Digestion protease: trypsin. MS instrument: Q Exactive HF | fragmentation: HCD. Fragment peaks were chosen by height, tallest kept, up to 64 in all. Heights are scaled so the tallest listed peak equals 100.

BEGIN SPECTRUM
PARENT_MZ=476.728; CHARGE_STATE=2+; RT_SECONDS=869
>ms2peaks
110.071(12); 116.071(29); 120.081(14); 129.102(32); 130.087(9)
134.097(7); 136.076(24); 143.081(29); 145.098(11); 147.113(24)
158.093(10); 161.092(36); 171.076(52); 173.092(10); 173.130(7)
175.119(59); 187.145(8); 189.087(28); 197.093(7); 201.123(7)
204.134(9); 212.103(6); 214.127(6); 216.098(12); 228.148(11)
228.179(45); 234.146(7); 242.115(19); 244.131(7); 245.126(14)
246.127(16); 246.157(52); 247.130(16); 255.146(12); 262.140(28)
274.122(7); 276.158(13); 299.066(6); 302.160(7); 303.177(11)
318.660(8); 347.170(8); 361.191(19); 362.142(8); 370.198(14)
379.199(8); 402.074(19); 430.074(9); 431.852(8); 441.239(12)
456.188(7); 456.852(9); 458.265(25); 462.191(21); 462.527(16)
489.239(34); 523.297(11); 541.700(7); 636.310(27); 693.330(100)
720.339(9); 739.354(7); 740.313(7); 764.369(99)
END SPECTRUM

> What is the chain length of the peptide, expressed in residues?
9 residues in total.

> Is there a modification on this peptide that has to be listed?
No.

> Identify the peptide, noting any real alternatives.
STAGFQDAR
Est. probability: 99%

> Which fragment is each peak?
693.330,y6
764.369,y7
175.119,y1
246.157,y2
171.076,b2-H2O
161.092,a2
489.239,y4
189.087,b2
636.310,y5
242.115,b3-H2O
120.081,imm F
245.126,y4++
228.148,y2-H2O
145.098,internal-TA-CO
158.093,y1-NH3
173.092,internal-TA
347.170,y6++
318.660,y5++

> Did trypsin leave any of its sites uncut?
No missed sites.